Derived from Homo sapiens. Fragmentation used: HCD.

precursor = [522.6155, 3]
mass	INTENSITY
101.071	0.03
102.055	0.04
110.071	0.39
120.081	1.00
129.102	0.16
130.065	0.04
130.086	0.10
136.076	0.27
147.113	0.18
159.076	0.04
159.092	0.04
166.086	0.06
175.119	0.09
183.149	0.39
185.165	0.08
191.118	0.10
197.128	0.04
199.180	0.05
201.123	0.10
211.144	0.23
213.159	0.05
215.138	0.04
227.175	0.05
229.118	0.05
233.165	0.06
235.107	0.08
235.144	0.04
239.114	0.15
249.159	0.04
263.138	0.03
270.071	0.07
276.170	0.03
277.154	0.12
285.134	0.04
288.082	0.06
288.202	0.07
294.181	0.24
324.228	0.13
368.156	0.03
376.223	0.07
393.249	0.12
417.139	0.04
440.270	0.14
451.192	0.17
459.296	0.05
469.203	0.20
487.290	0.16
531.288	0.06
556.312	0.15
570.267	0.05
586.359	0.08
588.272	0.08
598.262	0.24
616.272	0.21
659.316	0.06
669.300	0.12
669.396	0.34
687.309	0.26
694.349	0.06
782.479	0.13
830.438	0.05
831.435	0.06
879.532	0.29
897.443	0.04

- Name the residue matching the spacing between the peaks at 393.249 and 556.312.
  A residue mass of 163.063, that of tyrosine (Y), matches the observed gap of 163.063.

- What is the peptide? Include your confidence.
  HTETFAPILYVFK
Confidence: confident

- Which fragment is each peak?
  120.081 is imm. F; 183.149 is int. PI-CO; 110.071 is imm. H; 669.396 is y5+; 879.532 is y7+; 136.076 is imm. Y; 687.309 is b6+; 598.262 is b5-H2O+; 294.181 is y2+; 211.144 is int. PI; 616.272 is b5+; 469.203 is b4+; 147.113 is y1+; 451.192 is b4-H2O+; 129.102 is y1-H2O+; 487.290 is int. PILY; 239.114 is b2+; 556.312 is y4+; 440.270 is y7++; 782.479 is y6+; 324.228 is int. PIL; 277.154 is y2-NH3+; 669.300 is b6-H2O+; 393.249 is y3+; 130.086 is y1-NH3+; 586.359 is int. PILYV; 235.107 is b4++; 588.272 is a5+; 376.223 is y3-NH3+; 659.316 is a6+; 199.180 is int. IL-CO; 227.175 is int. IL; 102.055 is imm. E; 197.128 is y3++; 897.443 is b8+; 235.144 is int. YV-CO; 368.156 is b3+; 263.138 is int. YV; 276.170 is y2-H2O+

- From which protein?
  Alpha-aminoadipic semialdehyde dehydrogenase (ALDH7A1, P49419), residues 425 to 437.

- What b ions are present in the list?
  b2, b3, b4, b5, b6 and b8.